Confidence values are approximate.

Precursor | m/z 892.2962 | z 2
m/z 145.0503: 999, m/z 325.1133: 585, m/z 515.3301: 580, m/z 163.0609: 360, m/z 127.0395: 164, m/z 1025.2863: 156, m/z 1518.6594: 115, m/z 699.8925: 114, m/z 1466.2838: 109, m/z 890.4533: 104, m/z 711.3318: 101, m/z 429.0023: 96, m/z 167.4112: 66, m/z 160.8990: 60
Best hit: not identified

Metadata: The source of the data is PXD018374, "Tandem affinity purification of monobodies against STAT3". The sample was sourced from Homo sapiens. Spectrometer: Q Exactive.